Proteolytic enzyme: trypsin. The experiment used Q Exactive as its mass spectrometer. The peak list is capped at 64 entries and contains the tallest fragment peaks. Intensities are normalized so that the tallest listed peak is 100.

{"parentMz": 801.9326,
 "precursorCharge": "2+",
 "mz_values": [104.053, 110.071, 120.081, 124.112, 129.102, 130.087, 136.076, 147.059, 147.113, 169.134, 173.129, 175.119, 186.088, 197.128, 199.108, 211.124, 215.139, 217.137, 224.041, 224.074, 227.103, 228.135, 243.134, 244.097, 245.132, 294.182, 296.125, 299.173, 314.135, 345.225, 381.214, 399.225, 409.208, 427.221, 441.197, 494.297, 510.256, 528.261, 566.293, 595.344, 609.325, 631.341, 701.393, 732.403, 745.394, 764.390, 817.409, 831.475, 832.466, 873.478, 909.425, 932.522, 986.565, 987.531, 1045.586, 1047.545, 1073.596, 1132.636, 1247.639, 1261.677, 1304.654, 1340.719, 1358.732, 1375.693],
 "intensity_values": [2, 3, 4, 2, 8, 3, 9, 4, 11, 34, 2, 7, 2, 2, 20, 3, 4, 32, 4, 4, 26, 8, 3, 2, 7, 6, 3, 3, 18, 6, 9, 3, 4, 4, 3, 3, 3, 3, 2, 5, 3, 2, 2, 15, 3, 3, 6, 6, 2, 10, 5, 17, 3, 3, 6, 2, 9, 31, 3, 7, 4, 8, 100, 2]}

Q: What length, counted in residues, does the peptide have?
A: The peptide is 14 residues long.

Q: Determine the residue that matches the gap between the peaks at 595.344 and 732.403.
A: The gap is 137.059, which matches histidine (H), residue mass 137.059.

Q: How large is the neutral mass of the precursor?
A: 1601.851 Da, where the mass equals 2 times (m/z − 1.00728).

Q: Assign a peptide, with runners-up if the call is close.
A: LMPESLTVHTLSFK (0.99)

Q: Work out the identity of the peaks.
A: 104.053 M immonium; 110.071 H immonium; 120.081 F immonium; 129.102 y1-H2O; 130.087 y1-NH3; 147.113 y1; 197.128 LT-H2O internal; 199.108 PE-CO internal; 215.139 LT internal; 217.137 a2; 227.103 PE internal; 245.132 b2; 294.182 y2; 296.125 PES-H2O internal; 314.135 PES internal; 381.214 y3; 427.221 PESL internal; 494.297 y4; 595.344 y5; 631.341 y11^2+; 732.403 y6; 745.394 y13^2+; 831.475 y7; 932.522 y8; 1132.636 y10; 1261.677 y11; 1340.719 y12-H2O; 1358.732 y12

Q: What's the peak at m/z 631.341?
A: For m/z 631.341, the assignment is y11^2+: the last 11 residues (ESLTVHTLSFK), charge 2+.

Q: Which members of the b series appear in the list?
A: b2.